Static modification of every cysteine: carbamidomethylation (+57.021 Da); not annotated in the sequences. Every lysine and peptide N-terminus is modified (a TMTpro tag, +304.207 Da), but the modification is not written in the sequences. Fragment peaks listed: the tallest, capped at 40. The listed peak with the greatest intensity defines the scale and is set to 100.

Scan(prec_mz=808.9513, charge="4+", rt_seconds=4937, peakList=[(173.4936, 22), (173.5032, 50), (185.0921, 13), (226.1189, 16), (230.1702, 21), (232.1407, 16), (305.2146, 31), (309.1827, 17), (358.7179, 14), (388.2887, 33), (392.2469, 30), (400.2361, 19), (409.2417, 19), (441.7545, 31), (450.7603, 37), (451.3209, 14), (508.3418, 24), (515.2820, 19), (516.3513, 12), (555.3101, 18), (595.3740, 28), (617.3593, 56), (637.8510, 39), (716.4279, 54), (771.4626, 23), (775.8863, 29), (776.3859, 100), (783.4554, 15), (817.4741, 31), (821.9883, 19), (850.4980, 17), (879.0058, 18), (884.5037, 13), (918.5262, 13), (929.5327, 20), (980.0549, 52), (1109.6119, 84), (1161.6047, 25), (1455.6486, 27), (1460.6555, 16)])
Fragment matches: 451.3209: y1+ +K | 508.3418: y2+ +G | 595.3740: y3+ +S | 783.4554: y5+ +ST | 884.5037: y6+ +T | 1109.6119: y8+ +PQ | 555.3101: y8++ | 771.4626: y9++ +K | 821.9883: y10++ +T | 879.0058: y11++ +N | 929.5327: y12++ +T | 980.0549: y13++ +T | 392.2469: b1+ +S | 617.3593: b3+ +PQ | 716.4279: b4+ +V | 817.4741: b5+ +T | 918.5262: b6+ +T | 1161.6047: b8+ +EN | 226.1189: PQ internal | 305.2146: whole tag
Shortlist: {"SPQVTTENITTNTKPQTSTSGK": "99%"}
Mods: only the fixed ones
Elemental formula: C119[13C]21H237N31[15N]6O48
Calculated monoisotopic mass: 3231.7768 Da
Cleavages seen: 17 of 21
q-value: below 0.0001
Source protein: Proliferation marker protein Ki-67 (Mki67, E9PVX6)
Residues: 1000-1021
Organism: Mus musculus
Observed mass: 3231.776 Da
Order not shown by the fragments: P2-Q3, E7-N8, P15-Q16, S18-T19

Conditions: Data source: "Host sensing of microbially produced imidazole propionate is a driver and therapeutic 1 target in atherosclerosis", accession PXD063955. Organism(s): Mus musculus. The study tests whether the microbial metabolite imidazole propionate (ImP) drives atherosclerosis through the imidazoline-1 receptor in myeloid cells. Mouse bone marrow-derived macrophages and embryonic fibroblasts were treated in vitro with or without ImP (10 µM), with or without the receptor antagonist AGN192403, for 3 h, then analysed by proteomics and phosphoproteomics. Digest: trypsin. MS2 spectra: HCD, acquired on Orbitrap Fusion.